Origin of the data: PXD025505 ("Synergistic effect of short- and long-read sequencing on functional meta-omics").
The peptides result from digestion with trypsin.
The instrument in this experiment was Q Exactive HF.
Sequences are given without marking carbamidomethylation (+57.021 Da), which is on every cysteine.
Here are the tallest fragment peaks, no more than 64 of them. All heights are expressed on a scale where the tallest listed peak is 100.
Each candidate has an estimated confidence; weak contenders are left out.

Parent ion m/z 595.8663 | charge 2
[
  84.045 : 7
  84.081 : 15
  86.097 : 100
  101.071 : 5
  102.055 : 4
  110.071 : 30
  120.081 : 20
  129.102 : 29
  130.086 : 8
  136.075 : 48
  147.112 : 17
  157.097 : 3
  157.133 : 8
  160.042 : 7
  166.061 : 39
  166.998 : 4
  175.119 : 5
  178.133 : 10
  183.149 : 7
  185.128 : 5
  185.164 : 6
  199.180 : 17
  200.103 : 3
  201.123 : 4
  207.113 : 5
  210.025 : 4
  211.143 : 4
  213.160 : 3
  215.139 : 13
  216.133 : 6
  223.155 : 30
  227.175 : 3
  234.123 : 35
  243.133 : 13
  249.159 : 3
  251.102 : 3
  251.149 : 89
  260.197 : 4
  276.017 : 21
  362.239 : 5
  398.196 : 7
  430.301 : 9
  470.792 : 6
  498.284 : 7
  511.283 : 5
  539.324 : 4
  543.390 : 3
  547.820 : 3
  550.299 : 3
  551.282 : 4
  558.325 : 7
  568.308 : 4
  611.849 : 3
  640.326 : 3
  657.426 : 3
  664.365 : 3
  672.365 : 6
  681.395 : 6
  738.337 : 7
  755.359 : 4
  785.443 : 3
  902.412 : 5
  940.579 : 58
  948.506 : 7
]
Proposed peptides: {"LHPSVNLGIIK": 0.50, "LHPSVNIGIIK": 0.50}
Precursor neutral mass: 1189.718 Da
Fragment ions (first sequence):
- 84.081: imm(K-NH3)
- 86.097: imm(L/I)
- 110.071: imm(H)
- 129.102: y1-H2O
- 130.086: y1-NH3
- 147.112: y1
- 199.180: int II-CO
- 223.155: a2
- 227.175: int II
- 251.149: b2
- 260.197: y2
- 430.301: y4
- 470.792: y9²⁺
- 511.283: int PSVNL
- 539.324: y10²⁺
- 543.390: y5
- 568.308: int PSVNLG
- 657.426: y6
- 940.579: y9